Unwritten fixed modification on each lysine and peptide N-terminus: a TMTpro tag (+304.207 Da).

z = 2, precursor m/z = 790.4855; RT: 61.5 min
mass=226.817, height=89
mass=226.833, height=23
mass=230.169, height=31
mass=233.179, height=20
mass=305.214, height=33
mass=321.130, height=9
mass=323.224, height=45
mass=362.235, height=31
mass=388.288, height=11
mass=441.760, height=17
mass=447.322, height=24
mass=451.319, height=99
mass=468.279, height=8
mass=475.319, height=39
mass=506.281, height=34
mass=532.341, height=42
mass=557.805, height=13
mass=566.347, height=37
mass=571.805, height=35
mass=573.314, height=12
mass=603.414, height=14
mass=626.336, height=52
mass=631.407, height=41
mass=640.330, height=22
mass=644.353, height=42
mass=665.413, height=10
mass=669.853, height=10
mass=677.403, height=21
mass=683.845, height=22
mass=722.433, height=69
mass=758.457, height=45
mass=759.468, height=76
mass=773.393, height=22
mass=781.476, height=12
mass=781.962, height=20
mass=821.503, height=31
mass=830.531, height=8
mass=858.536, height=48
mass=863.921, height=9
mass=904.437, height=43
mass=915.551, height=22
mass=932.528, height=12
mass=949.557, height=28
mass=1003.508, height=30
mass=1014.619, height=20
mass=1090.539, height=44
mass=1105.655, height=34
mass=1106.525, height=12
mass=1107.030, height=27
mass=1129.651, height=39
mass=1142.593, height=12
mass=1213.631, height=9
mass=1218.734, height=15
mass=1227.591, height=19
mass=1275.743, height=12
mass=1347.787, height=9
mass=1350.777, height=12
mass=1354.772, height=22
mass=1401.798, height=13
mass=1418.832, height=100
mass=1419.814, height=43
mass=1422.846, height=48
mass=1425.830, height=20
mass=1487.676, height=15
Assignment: GIGVQVGVDK (confidence 0.50); else GLGVQVGVDK (confidence 0.50)
Precursor neutral mass: 1578.956 Da
Assignments (top candidate): 451.319 = y1 +K; 566.347 = y2 +D; 665.413 = y3 +V; 722.433 = y4 +G; 821.503 = y5 +V; 949.557 = y6 +Q; 1105.655 = y8 +GV; 1218.734 = y9 +I; 362.235 = b1 +G; 475.319 = b2 +I; 532.341 = b3 +G; 631.407 = b4 +V; 759.468 = b5 +Q; 858.536 = b6 +V; 915.551 = b7 +G; 1014.619 = b8 +V; 1129.651 = b9 +D; 932.528 = y6-17; 447.322 = a2; 603.414 = a4; 781.476 = precursor-18(2+); 305.214 = tag ion

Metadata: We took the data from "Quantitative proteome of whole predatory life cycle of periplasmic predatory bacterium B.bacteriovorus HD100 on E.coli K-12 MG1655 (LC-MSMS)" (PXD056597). Species of origin: Bdellovibrio bacteriovorus HD100. The sample: strain: HD100 and K-12 MG1655; material: cell pellet; genotype: wild type; medium: Ca/HEPES buffer. Proteins were digested with trypsin. Instrument: Orbitrap Fusion Lumos.